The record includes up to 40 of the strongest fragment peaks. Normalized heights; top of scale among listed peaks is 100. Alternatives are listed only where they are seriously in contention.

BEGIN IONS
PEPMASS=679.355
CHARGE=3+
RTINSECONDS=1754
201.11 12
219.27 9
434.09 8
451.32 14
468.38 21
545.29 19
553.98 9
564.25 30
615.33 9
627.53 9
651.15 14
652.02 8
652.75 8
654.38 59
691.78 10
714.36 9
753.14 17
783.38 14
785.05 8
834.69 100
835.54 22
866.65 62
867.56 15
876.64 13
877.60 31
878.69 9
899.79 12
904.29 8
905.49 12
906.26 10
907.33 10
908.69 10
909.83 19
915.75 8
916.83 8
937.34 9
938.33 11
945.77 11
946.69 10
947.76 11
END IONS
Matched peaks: 545.29 y4; 553.98 y6++; 627.53 y7++; 691.78 y8++; 785.05 y10++; 468.38 b1; 654.38 b3; 783.38 b4; 866.65 b9++
Peptide matches:
1. [iTRAQ8plex]-YADEM[Oxidation]K[iTRAQ8plex]EIQER | 0.99
Modifications: an iTRAQ 8-plex tag on the N-terminus, oxidation on M5 and an iTRAQ 8-plex tag on K6
Chemical formula: C73[13C]14H142N22[15N]2O29S
Bond coverage: 6 of 10
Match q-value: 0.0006
Order taken from the database: A2-D3, K6-E7, I8-Q9, E10-R11

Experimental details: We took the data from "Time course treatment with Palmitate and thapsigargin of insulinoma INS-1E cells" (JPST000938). Biological source: Rattus rattus. Conditions of this sample: material: INS-1E insulinoma cells; strain: INS-1E. Protease used: trypsin. Instrument: LTQ Orbitrap Velos; fragmentation: CID. The fragment scans are low resolution (about ±0.5 m/z).